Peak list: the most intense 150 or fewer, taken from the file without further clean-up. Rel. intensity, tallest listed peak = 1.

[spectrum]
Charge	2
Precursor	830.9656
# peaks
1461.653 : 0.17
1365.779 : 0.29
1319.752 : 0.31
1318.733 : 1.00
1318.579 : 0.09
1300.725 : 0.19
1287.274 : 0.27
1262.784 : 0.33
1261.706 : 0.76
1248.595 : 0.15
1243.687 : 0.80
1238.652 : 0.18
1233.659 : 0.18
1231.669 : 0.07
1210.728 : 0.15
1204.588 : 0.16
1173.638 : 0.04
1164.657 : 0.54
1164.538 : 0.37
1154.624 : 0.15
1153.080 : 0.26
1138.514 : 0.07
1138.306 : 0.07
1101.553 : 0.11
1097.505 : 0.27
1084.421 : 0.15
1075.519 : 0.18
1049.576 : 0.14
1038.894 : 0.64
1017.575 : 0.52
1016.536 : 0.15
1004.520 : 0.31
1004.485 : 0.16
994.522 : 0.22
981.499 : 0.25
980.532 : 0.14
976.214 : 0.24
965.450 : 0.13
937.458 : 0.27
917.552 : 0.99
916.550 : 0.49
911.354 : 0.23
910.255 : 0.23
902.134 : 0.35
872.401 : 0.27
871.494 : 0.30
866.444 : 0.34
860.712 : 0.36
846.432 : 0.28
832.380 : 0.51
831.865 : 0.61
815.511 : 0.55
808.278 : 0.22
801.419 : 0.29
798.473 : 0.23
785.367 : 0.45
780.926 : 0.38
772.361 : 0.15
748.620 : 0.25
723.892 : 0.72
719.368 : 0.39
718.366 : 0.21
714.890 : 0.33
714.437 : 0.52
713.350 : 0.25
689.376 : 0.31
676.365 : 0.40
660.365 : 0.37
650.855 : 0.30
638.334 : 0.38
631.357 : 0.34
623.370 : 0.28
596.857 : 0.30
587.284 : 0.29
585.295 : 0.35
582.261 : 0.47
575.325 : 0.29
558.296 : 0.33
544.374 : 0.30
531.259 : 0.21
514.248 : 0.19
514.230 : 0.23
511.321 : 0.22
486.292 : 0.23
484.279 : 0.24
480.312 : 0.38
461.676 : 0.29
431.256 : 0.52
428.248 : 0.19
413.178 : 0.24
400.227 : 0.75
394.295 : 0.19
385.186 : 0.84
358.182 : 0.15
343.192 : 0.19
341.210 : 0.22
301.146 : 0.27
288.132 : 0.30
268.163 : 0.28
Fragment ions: 431.26 = y4; 714.44 = y7; 815.51 = y8; 916.55 = y9; 1017.58 = y10; 1164.66 = y11; 1261.71 = y12; 631.36 = y12++; 1318.73 = y13; 723.89 = y14++; 343.19 = b3; 400.23 = b4; 846.43 = b8; 1004.52 = b10; 798.47 = y8-NH3; 1243.69 = y12-H2O; 1300.73 = y13-H2O; 650.86 = y13-H2O++; 714.89 = y14-H2O++
Ranking:
#1 TLQGPFTTTGLLNLGK (0.99)
Modified residues: none
Theoretical neutral mass: 1659.9196 Da
Mass error: -1.8 ppm
Matched intensity: 30%
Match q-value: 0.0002

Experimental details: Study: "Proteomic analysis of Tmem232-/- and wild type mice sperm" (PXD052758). This sample is of Mus musculus origin. Conditions of this sample: material: sperm from caudal epididymis; time: 8 weeks old; multiplexed genotypes: Tmem232 knockout and wild type. The digest was prepared with trypsin. Recorded on timsTOF Pro. These are deconvoluted peaks, so an ion of higher charge, the precursor included, can appear at its 1+ m/z.